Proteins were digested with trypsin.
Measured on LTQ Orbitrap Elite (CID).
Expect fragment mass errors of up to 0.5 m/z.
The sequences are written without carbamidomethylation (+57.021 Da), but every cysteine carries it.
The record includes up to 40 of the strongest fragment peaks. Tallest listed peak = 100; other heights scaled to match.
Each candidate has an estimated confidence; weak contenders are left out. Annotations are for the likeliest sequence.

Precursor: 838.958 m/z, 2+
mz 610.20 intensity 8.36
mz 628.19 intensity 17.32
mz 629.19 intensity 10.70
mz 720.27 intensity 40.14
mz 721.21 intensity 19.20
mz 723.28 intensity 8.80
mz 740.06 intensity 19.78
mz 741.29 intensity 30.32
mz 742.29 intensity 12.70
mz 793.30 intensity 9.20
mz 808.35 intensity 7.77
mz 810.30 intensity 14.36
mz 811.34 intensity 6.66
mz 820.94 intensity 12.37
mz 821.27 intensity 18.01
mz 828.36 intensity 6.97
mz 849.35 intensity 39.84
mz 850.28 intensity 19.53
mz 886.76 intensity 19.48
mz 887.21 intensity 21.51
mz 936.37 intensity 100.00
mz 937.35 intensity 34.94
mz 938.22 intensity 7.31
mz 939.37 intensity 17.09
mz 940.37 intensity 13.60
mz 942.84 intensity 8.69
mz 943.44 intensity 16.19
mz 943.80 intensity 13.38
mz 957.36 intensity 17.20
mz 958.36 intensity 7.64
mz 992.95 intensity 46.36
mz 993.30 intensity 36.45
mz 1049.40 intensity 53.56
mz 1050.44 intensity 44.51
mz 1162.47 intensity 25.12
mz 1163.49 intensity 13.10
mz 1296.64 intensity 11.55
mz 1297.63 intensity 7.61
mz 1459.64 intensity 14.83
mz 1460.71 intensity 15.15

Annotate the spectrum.
mz,ion
610.20,b6-H2O
628.19,b6
720.27,y6
721.21,y6 iso1
723.28,b7-H2O
740.06,y13^2+
741.29,b7
742.29,b7 iso1
810.30,b8-H2O
828.36,b8
849.35,y7
850.28,y7 iso1
936.37,y8
937.35,y8 iso1
939.37,b9-H2O
957.36,b9
958.36,b9 iso1
1049.40,y9
1050.44,y9 iso1
1162.47,y10
1163.49,y10 iso1
1296.64,b12
1297.63,b12 iso1
1459.64,b13
1460.71,y13-H2O

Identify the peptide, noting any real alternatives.
VVQSTLLSEPELYAK
P(correct): 0.99

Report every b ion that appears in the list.
b6, b7, b8, b9, b12 and b13.

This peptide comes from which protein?
non-specific protein-tyrosine kinase (A4A59_25990, A0A154IDW1, Rhizobium leguminosarum), residues 707 to 721; the same sequence is also encoded elsewhere (other genes: 15).

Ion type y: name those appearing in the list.
y6, y7, y8, y9, y10 and y13.

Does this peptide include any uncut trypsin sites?
None present.